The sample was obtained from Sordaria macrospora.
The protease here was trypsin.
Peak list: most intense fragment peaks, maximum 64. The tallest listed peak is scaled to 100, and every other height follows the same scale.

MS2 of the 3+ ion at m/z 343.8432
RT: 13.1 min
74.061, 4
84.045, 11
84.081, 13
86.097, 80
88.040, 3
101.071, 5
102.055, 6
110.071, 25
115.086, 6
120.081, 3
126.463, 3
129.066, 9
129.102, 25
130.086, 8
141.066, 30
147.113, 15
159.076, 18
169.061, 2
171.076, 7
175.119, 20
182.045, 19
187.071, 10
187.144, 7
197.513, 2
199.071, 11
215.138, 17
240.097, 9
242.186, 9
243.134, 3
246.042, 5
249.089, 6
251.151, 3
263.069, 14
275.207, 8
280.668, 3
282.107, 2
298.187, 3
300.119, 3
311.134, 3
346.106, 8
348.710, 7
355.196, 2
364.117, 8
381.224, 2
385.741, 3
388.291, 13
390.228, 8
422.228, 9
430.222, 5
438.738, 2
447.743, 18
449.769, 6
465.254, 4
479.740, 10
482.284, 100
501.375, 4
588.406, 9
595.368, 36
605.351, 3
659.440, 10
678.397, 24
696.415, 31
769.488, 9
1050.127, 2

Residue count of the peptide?
Its length is 9 residues.

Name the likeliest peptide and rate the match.
ADM[+15.9949]TLHGLR
Estimated confidence: near certain
Next best: none

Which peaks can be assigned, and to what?
y4+	482.284
immonium L/I	86.097
y5+	595.368
y6+	696.415
immonium H	110.071
y6-H2O+	678.397
y1+	175.119
y8-CH4SO++	447.743
a2+	159.076
int(TL)	215.138
int(DM[+15.9949])	263.069
b2+	187.071
y8++	479.740
y7++	422.228
y7-CH4SO++	390.228
int(DM[+15.9949]T)	364.117
int(DM[+15.9949]T-H2O)	346.106
y6++	348.710
int(TL-CO)	187.144
int(M[+15.9949]T)	249.089
y4-NH3+	465.254
immonium T	74.061
y5++	298.187
int(LH)	251.151
immonium D	88.040
b2-H2O+	169.061
Probable second peptide in the scan: LEQASILKK (3+, m/z 343.88): y1+ 147.113, b2+ 243.134, y2+ 275.207, y3+ 388.291, y4+ 501.375, y5+ 588.406, y6+ 659.440